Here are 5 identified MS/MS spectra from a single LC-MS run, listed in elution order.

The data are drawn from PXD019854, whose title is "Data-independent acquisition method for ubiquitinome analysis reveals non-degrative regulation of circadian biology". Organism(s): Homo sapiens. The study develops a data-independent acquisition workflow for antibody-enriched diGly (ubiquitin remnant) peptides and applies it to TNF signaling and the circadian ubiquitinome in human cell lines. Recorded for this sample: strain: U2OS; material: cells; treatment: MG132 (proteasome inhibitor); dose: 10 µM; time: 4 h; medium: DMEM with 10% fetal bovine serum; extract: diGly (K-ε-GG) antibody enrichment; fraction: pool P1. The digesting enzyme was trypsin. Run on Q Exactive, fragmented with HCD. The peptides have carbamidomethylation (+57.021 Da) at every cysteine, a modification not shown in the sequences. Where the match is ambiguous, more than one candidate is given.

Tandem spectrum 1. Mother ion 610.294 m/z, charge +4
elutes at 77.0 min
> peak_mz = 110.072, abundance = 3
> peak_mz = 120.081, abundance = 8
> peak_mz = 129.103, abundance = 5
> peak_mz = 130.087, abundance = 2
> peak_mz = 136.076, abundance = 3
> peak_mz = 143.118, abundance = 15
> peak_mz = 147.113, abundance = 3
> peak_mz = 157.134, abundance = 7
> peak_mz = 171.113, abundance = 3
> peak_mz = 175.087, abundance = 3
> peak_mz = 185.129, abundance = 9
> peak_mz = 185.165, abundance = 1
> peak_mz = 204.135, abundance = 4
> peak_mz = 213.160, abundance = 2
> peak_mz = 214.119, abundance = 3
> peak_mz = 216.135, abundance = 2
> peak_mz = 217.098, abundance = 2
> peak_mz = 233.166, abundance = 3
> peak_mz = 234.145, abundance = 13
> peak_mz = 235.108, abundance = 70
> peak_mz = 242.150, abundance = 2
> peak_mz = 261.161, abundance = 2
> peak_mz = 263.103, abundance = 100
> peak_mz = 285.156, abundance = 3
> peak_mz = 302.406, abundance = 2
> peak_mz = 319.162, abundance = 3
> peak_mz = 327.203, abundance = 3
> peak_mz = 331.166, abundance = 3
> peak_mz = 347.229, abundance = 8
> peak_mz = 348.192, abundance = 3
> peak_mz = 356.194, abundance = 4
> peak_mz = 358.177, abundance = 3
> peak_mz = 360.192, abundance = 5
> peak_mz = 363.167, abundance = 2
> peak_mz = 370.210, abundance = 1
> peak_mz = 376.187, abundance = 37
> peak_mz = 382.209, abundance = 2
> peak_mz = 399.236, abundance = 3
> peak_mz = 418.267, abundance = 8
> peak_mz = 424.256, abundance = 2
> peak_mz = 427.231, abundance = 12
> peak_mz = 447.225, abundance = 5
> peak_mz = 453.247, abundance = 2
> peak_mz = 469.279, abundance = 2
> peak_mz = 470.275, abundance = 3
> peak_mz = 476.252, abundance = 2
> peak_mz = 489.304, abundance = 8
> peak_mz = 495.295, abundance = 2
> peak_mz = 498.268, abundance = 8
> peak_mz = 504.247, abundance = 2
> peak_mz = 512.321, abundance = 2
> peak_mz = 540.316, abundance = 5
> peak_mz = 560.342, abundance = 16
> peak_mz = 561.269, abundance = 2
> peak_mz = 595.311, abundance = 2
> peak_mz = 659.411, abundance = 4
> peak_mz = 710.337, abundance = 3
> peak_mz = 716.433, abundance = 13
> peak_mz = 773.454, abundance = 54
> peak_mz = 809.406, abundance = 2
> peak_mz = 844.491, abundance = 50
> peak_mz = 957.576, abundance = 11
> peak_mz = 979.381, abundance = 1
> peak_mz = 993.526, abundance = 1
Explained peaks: 147.113 y1, 204.135 y2, 319.162 y3, 595.311 y5, 710.337 y6, 809.406 y7, 993.526 y9, 171.113 b2, 129.103 y1-H2O, 130.087 y1-NH3, 143.118 a2, 110.072 imm(H), 136.076 imm(Y)
Assignment: GLGECHLM[Oxidation]M[Oxidation]AK[GG]AALVDYLDGK [0.90]
Intensity explained: 8%
Bonds covered: 8 of 20
Further peaks fit a co-eluting peptide: DFLAGGVAAAISK (2+, m/z 610.34): 234.145 y2, 263.103 b2, 347.229 y3, 376.187 b3, 418.267 y4, 447.225 b4, 489.304 y5, 504.247 b5, 560.342 y6, 561.269 b6, 659.411 y7, 716.433 y8, 773.454 y9, 844.491 y10, 957.576 y11

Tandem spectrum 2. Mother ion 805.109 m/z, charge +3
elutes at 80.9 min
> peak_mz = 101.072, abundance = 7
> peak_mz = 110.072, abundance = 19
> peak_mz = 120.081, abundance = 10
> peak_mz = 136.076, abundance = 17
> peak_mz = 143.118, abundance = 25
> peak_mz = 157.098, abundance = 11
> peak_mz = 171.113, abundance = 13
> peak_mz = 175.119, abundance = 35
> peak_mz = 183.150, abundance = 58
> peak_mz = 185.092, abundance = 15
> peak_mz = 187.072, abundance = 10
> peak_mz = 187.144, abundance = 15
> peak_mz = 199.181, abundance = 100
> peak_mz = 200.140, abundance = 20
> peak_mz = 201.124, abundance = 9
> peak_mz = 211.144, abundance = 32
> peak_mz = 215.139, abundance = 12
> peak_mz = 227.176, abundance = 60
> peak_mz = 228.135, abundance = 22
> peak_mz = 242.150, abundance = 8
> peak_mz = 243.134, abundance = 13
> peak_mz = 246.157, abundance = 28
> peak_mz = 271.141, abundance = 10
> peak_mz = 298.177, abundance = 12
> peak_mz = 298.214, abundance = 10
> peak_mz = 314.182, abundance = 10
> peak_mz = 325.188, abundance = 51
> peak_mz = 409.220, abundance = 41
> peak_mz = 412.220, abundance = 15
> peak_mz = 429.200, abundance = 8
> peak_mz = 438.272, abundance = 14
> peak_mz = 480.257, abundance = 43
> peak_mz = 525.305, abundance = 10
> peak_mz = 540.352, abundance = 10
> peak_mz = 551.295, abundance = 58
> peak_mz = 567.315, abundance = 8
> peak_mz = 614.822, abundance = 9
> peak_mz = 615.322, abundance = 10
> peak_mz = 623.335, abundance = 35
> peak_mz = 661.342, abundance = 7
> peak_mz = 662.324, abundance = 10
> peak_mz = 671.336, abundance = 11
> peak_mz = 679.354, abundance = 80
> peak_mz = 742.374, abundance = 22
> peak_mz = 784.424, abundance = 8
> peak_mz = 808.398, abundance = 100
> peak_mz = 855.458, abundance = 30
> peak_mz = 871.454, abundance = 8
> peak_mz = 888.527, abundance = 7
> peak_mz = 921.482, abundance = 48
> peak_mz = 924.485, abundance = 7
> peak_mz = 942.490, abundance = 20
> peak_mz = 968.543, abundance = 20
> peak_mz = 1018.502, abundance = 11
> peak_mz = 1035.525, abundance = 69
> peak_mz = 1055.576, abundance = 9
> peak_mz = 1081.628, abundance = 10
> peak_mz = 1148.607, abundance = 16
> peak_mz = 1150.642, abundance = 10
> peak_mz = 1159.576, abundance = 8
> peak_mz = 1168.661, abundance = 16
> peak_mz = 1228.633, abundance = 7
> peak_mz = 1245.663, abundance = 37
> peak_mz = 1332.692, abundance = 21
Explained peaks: 175.119 y1, 246.157 y2, 409.220 y3, 480.257 y4, 551.295 y5, 679.354 y6, 808.398 y7, 921.482 y8, 1035.525 y9, 1148.607 y10, 1245.663 y11, 623.335 y11 2+, 1332.692 y12, 227.176 b2, 298.214 b3, 540.352 b4, 855.458 b7, 968.543 b8, 1081.628 b9, 1168.661 b10, 662.324 y6-NH3, 1018.502 y9-NH3, 1228.633 y11-NH3, 614.822 y11-NH3 2+, 1150.642 b10-H2O, 199.181 a2, 157.098 internal SP-CO, 183.150 internal PL-CO, 185.092 internal SP, 187.072 internal GE, 200.140 internal LN-CO, 201.124 internal LS, 211.144 internal PL, 215.139 internal EL-CO, 228.135 internal LN, 243.134 internal EL, 271.141 internal QAA, 298.177 internal LSP, 314.182 internal AK[GG], 325.188 internal PLN, 412.220 internal SPLN, 429.200 internal GEEL, 438.272 internal PLNL, 567.315 internal PLNLE, 101.072 imm(Q), 136.076 imm(Y), 615.322 y11-NH3 2+ M+1
Assignment: IIAK[GG]GEELLSPLNLEQAAYAR [0.99]
Intensity explained: 86%
Bonds covered: 17 of 20

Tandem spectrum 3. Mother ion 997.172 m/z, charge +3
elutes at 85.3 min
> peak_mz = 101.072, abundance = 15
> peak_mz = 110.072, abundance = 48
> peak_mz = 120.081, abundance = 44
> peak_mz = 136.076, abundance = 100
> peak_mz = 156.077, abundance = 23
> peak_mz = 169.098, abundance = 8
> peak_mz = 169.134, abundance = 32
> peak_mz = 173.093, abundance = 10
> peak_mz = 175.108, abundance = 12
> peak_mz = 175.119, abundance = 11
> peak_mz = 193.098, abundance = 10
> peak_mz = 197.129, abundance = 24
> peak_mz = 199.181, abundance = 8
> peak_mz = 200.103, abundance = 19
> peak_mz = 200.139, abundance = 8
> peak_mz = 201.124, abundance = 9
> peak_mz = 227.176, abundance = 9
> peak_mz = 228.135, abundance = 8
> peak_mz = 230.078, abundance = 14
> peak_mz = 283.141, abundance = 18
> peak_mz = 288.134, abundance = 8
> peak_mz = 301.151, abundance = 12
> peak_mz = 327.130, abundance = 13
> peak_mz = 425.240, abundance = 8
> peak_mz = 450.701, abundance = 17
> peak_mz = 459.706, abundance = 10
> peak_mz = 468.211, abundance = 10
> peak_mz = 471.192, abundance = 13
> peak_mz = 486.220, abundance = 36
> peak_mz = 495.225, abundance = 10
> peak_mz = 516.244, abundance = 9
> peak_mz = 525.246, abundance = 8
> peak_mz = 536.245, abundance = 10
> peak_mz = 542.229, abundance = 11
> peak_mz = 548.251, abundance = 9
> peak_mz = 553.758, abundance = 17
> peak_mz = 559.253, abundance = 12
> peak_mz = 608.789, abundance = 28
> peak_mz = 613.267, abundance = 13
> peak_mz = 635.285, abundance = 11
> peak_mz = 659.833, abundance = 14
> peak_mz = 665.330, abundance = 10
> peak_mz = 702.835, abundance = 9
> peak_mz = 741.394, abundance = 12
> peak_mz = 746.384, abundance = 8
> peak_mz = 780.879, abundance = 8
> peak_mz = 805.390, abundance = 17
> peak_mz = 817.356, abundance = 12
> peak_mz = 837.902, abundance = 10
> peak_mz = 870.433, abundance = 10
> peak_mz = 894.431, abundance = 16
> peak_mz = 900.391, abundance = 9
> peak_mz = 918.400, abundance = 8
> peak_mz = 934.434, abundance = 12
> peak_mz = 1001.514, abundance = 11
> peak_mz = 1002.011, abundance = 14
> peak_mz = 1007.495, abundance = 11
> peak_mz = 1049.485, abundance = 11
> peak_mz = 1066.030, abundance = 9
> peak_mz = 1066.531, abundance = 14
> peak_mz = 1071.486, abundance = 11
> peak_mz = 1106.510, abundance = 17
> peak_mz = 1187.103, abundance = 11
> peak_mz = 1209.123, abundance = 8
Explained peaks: 175.119 y1, 548.251 y4, 635.285 y5, 805.390 y7, 934.434 y8, 1071.486 y9, 536.245 y9 2+, 702.835 y12 2+, 780.879 y14 2+, 837.902 y15 2+, 1001.514 y18 2+, 1066.030 y19 2+, 1187.103 y20 2+, 201.124 b2, 741.394 y7-CH4SO, 870.433 y8-CH4SO, 1007.495 y9-CH4SO, 486.220 b5-H2O, 110.072 imm(H), 136.076 imm(Y), 1002.011 y18 2+ M+1, 1066.531 y19 2+ M+1
Assignment: LSDSTLK[GG]ETLLNGVGYLHEGLSPM[Oxidation]ER [0.99]
Intensity explained: 41%
Bonds covered: 13 of 25

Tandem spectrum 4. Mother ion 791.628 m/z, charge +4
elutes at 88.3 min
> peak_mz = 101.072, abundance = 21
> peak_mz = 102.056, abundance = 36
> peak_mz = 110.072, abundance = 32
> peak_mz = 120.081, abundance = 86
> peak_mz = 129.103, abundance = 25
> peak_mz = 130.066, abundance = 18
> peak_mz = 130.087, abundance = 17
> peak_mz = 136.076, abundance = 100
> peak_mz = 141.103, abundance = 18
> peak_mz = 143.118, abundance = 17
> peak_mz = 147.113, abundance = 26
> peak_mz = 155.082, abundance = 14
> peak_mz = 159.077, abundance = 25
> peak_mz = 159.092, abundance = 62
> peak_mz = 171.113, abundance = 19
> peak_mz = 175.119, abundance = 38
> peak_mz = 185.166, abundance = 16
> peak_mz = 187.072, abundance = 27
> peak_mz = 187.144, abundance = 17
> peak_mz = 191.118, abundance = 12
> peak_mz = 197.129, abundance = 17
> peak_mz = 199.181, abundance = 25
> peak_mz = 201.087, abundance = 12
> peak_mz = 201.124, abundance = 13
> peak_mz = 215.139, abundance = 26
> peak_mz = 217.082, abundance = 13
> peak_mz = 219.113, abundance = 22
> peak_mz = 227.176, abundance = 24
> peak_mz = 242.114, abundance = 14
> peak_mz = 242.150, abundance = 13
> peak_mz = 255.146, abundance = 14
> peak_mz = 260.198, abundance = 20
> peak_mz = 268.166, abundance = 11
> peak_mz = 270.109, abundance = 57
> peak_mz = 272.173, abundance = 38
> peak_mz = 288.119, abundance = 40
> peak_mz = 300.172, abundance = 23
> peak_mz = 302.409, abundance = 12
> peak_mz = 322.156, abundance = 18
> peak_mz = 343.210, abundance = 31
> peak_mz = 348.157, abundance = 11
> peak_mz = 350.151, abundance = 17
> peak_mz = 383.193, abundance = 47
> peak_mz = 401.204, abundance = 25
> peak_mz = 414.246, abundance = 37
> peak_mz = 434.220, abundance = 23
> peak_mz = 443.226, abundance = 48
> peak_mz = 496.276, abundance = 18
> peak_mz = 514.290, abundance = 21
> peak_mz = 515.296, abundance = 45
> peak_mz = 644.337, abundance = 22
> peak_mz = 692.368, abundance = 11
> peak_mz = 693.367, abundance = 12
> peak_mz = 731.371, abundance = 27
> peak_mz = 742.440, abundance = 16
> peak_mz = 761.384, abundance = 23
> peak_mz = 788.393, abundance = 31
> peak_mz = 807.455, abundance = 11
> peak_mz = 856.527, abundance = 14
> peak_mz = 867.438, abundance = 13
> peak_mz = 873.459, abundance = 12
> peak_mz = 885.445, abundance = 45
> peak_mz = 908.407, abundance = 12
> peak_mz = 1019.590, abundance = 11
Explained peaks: 175.119 y1, 272.173 y2, 343.210 y3, 414.246 y4, 515.296 y5, 644.337 y6, 731.371 y7, 788.393 y8, 885.445 y9, 443.226 y9 2+, 187.072 b2, 288.119 b3, 401.204 b4, 514.290 b5, 255.146 y2-NH3, 867.438 y9-H2O, 434.220 y9-H2O 2+, 270.109 b3-H2O, 383.193 b4-H2O, 496.276 b5-H2O, 159.077 a2, 143.118 internal GI-CO, 155.082 internal PG, 171.113 internal GI, 187.144 internal TL-CO, 197.129 internal TL-H2O, 199.181 internal LL-CO, 215.139 internal TL, 217.082 internal SE, 227.176 internal LL, 242.114 internal PGS, 300.172 internal LW, 322.156 internal WY-CO, 350.151 internal WY, 102.056 imm(E), 136.076 imm(Y), 159.092 imm(W)
Assignment: DATLLLWYWNGK[GG]CSGIGDNPGSETAAPR [0.90]
Intensity explained: 69%
Bonds covered: 13 of 27

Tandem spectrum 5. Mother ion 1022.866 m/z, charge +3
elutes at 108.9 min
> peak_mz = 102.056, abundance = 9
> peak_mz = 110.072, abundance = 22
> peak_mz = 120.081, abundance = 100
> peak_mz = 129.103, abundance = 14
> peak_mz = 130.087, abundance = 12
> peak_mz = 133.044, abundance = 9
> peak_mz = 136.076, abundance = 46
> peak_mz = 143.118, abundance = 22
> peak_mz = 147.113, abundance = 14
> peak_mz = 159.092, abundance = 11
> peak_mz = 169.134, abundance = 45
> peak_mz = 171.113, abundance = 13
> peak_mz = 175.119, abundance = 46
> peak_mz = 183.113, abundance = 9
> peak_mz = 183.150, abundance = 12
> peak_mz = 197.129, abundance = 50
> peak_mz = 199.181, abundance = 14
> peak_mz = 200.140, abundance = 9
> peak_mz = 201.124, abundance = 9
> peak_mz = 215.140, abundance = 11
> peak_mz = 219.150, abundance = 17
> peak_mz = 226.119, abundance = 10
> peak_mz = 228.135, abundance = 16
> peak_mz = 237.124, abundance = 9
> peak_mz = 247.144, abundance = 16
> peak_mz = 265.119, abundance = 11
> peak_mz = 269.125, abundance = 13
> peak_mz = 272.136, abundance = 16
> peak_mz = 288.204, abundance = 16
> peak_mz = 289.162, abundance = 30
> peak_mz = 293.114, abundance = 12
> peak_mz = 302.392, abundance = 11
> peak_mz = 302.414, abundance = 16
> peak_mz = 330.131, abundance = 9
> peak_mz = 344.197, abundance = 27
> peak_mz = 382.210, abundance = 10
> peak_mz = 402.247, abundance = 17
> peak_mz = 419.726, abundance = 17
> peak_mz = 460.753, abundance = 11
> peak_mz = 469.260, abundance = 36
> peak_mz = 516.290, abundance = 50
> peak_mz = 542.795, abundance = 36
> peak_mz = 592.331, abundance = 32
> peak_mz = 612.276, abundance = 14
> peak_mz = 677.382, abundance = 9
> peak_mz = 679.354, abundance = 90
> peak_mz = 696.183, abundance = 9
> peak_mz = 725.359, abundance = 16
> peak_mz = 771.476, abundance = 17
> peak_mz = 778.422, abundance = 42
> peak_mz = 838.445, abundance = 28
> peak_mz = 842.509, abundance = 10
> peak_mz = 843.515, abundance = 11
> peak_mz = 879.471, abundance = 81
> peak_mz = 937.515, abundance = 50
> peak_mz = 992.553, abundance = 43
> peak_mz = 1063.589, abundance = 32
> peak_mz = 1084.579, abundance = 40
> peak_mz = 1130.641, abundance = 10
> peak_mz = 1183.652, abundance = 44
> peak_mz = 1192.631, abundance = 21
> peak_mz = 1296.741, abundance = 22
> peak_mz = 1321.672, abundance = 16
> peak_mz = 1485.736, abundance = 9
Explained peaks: 175.119 y1, 289.162 y2, 402.247 y3, 516.290 y4, 679.354 y5, 778.422 y6, 879.471 y7, 992.553 y8, 1063.589 y9, 1192.631 y10, 1321.672 y11, 272.136 b2, 612.276 b5, 725.359 b6, 838.445 b7, 419.726 b7 2+, 937.515 b8, 469.260 b8 2+, 1084.579 b9, 542.795 b9 2+, 1183.652 b10, 592.331 b10 2+, 1296.741 b11, 677.382 b12 2+, 143.118 internal IG-CO, 171.113 internal IG, 183.113 internal TV-H2O, 197.129 internal LT-H2O, 200.140 internal NL-CO, 201.124 internal TV, 215.140 internal LT, 219.150 internal VF-CO, 226.119 internal PQ, 228.135 internal NL, 237.124 internal TY-CO, 247.144 internal VF, 265.119 internal TY, 293.114 internal YE, 330.131 internal EEA, 102.056 imm(E), 120.081 imm(F), 136.076 imm(Y)
Assignment: DRPQDIIVFVIGGATYEEALTVYNLNR [0.99]
Intensity explained: 79%
Bonds covered: 20 of 26